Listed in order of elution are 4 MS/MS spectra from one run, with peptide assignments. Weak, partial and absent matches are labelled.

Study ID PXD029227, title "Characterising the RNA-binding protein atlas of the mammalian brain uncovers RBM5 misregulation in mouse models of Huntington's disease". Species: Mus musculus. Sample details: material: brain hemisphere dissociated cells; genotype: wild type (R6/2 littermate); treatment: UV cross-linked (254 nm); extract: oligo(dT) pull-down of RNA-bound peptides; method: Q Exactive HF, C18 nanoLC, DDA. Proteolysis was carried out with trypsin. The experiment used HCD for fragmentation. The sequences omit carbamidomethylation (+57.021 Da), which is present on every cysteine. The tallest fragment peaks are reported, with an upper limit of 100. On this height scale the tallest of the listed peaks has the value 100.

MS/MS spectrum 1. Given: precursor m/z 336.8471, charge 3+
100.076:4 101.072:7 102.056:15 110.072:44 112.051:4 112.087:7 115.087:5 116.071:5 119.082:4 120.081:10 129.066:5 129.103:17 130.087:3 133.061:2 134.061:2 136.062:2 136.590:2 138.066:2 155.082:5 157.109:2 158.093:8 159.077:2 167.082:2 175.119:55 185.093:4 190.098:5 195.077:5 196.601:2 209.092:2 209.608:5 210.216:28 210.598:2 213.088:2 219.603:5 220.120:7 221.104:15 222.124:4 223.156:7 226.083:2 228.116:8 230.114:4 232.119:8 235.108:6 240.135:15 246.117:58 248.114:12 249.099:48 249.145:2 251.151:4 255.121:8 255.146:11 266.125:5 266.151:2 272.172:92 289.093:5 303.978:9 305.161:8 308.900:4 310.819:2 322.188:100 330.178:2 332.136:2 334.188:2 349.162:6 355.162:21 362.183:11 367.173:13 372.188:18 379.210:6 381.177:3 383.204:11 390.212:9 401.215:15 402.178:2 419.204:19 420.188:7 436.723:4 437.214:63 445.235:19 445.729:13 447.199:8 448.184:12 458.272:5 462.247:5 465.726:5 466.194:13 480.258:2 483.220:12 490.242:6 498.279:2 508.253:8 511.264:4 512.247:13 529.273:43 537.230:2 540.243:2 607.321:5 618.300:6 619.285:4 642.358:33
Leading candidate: TQHIQQ(deam)PR
Certainty: almost certain, 99%
Annotation: 101.072 is immonium Q, 110.072 is immonium H, 112.087 is immonium R-NH3, 136.590 is y2^2+, 157.109 is y1-H2O, 158.093 is y1-NH3, 175.119 is y1, 213.088 is b2-NH3, 230.114 is b2, 232.119 is b4-NH3^2+, 255.146 is y2-NH3, 272.172 is y2, 349.162 is b3-H2O, 355.162 is QQ(deam)P internal, 367.173 is b3, 379.210 is QHI internal, 383.204 is y3-H2O, 390.212 is y6^2+, 401.215 is y3, 445.729 is y7-NH3^2+, 462.247 is b4-H2O, 480.258 is b4, 508.253 is HIQQ(deam) internal, 511.264 is y4-H2O, 512.247 is y4-NH3, 529.273 is y4, 642.358 is y5

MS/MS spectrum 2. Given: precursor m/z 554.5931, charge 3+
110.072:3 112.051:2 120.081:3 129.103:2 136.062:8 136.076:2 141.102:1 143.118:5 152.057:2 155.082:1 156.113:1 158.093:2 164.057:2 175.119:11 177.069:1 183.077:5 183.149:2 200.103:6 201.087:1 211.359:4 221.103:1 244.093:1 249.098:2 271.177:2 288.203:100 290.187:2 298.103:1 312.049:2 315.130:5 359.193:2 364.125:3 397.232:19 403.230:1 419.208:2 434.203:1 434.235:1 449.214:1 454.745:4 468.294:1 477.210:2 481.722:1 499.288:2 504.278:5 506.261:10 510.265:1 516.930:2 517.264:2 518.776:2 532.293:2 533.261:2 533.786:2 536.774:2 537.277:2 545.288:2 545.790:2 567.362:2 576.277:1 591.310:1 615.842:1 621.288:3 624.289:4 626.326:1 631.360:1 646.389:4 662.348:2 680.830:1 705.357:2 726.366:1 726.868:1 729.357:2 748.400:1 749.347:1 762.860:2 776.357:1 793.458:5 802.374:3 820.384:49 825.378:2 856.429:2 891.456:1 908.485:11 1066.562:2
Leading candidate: M(ox)GPLGLDHM(diox)ASSIER
Certainty: about even, 40%
Annotation: 110.072 is immonium H, 158.093 is y1-NH3, 175.119 is y1, 177.069 is a2, 481.722 is y8^2+, 504.278 is y4, 533.261 is precursor-CH4SO^3+, 591.310 is y5, 624.289 is y11^2+, 662.348 is y6, 680.830 is y12^2+, 729.357 is y13^2+, 825.378 is y7

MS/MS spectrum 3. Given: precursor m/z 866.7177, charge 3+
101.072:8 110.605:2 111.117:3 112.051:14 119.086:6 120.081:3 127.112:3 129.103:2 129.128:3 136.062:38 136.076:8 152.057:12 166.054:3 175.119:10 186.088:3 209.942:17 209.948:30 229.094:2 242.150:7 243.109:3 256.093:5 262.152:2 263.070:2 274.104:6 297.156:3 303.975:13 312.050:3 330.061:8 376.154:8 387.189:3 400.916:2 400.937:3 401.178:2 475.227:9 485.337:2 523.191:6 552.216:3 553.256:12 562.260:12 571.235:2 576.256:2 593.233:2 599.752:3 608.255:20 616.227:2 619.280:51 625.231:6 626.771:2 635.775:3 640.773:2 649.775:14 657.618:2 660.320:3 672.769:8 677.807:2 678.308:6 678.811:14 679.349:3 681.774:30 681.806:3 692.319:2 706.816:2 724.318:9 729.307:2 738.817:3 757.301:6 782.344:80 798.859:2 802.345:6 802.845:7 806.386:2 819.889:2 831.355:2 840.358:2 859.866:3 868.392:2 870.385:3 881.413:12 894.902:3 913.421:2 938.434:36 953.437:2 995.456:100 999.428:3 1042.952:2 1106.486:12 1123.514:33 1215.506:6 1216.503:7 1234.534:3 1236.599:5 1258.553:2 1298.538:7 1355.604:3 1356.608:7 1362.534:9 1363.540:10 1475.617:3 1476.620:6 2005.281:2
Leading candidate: LDMM(diox)PHLETDM(ox)IQGGVYGSGGGER
Certainty: about even, 60%
Lower-ranked matches: LDM(diox)MPHLETDM(ox)IQGGVYGSGGGER (less likely, 30%)
Too few site-determining ions to place the modification firmly.
Annotation (top candidate): 101.072 is immonium Q, 136.076 is immonium Y, 175.119 is y1, 186.088 is QG internal, 242.150 is IQ internal, 243.109 is QGG internal, 263.070 is DM(ox) internal, 376.154 is DM(ox)I internal, 401.178 is y4-NH3, 475.227 is y5, 523.191 is b4, 553.256 is y12-H2O^2+, 562.260 is y6, 608.255 is b10^2+, 619.280 is y7, 660.320 is y14-CH4SO^2+, 672.769 is b11-H2O^2+, 681.774 is b11^2+, 692.319 is y14^2+, 729.307 is b12-H2O^2+, 757.301 is b6, 782.344 is y8, 802.345 is b13^2+, 802.845 is b13^2+ isotope, 870.385 is b7, 881.413 is y9, 938.434 is y10, 995.456 is y11, 999.428 is b8, 1106.486 is y12-NH3, 1123.514 is y12, 1215.506 is b10, 1216.503 is b10 isotope, 1236.599 is y13, 1298.538 is b11-CH4SO, 1362.534 is b11, 1363.540 is b11 isotope, 1475.617 is b12

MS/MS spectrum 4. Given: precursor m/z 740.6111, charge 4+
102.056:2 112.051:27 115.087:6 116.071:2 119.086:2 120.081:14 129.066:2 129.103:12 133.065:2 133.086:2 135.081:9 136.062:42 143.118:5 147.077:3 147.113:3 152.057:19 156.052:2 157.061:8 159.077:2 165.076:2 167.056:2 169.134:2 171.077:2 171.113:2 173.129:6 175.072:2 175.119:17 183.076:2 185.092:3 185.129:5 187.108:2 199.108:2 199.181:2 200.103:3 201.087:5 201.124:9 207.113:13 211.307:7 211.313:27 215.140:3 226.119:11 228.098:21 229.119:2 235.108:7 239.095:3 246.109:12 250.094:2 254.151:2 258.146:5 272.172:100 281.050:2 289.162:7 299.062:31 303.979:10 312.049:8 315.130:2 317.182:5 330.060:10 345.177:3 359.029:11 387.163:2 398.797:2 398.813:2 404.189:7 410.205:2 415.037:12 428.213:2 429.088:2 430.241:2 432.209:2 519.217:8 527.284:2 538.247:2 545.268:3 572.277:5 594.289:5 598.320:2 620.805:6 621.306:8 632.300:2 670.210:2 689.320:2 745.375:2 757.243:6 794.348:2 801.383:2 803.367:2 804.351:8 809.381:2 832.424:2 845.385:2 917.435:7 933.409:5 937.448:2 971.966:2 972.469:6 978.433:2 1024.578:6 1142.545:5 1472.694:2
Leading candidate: SSAVSLAENGVM(ox)AEEKPVPQLN(deam)GSTGDPR picked at isotope +2
Certainty: highly likely, 90%
Annotation: 102.056 is immonium E, 147.077 is a2, 157.061 is b2-H2O, 175.072 is b2, 175.119 is y1, 228.098 is b3-H2O, 246.109 is b3, 258.146 is SAV internal, 272.172 is y2, 315.130 is AEN internal, 317.182 is a4, 345.177 is b4, 428.213 is LAEN internal, 432.209 is b5, 527.284 is b6-H2O, 545.268 is y5, 598.320 is b7-H2O, 621.306 is y12^2+, 632.300 is y6, 689.320 is y7, 745.375 is b8, 801.383 is b16-H2O^2+, 804.351 is y8, 917.435 is y9, 971.966 is y18^2+, 972.469 is y18^2+ isotope, 1142.545 is y11